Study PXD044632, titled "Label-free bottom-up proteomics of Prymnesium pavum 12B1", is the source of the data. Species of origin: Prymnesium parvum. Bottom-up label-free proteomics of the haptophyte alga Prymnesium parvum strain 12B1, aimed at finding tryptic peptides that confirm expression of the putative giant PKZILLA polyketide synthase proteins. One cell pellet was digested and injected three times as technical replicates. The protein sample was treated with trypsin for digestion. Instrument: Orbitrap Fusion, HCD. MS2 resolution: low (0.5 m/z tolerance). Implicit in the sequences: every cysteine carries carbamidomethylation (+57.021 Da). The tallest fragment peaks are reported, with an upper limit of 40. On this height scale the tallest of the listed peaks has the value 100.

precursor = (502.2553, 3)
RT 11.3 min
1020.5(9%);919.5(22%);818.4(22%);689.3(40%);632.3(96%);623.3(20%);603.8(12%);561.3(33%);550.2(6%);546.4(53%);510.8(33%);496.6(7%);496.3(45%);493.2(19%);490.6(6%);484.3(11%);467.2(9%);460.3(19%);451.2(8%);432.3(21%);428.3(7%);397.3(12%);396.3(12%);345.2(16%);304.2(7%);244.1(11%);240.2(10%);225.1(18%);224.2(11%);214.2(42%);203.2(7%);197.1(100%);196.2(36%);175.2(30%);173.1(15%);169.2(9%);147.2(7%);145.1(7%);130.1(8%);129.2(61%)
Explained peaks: 175.2: y1 +R, 304.2: y2 +E, 432.3: y3 +K, 561.3: y4 +E, 689.3: y5 +K, 345.2: y5(2+), 818.4: y6 +E, 919.5: y7 +T, 460.3: y7(2+), 1020.5: y8 +T, 510.8: y8(2+), 546.4: y9(2+) +A, 603.8: y10(2+) +D, 632.3: y11(2+) +G, 451.2: y7-H2O(2+), 623.3: y11-H2O(2+), 224.2: b2-H2O, 225.1: b2-NH3, 396.3: b4-H2O, 467.2: b5-H2O, 214.2: a2, 496.3: parent-H2O(3+)
Top hit: QIGDATTEKEKER
ID confidence: 99%
Alternatives: nothing close
Elemental formula: C61H105N19O25
Theoretical neutral mass: 1503.7529 Da
Intensity explained: 63%
Bonds covered: 11 of 12
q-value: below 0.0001
Residues whose order the peaks leave open: Q1-I2